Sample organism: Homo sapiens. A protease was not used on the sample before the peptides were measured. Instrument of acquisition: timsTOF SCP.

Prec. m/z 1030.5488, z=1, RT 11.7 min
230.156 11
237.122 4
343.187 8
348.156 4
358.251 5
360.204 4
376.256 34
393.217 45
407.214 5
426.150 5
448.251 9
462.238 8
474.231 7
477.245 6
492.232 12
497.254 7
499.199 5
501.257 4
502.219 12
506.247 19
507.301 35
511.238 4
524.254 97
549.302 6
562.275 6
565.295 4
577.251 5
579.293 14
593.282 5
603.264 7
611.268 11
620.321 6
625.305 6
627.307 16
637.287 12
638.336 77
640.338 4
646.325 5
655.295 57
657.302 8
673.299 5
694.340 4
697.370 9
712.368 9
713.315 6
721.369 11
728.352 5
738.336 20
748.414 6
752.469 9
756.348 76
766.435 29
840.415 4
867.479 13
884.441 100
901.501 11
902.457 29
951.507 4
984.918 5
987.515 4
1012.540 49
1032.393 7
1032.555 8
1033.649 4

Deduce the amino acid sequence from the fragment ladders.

The precursor is at m/z 1030.5488, its charge is 1+, and its neutral mass is 1029.542 Da.

y series read C-terminus first; origin at water plus a proton (19.018):
y? 376.256: +357.238 = a gap (residues unknown)
y? 507.301: +131.045 = M
y? 638.336: +131.035 = M
y? 766.435: +128.099 = K
y? 867.479: +101.044 = T
Mass difference, last y ion to MH+: 163.07 = Y

b series, N-terminal end first, starting from the mass of a proton (1.007):
b? 393.217: +392.210 = a gap (residues unknown)
b? 524.254: +131.037 = M
b? 655.295: +131.041 = M
b? 756.348: +101.053 = T
b? 884.441: +128.093 = K
Gap from the last b ion to MH+ - H2O: 128.10 = K

Peptide matched to the spectrum: YTKMMTKK, computed mass 1029.535 Da.

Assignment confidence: firm
Ion assignments: 884.441 b7, 524.254 b4, 638.336 y5, 756.348 b6, 655.295 b5, 1012.540 prec-H2O, 393.217 b3, 507.301 y4, 376.256 y3, 766.435 y6, 738.336 b6-H2O, 506.247 b4-H2O, 627.307 a5, 867.479 y7, 637.287 b5-H2O, 492.232 int(TKMM), 620.321 y5-H2O, 748.414 y6-H2O, 358.251 y3-H2O, 728.352 a6, 237.122 a2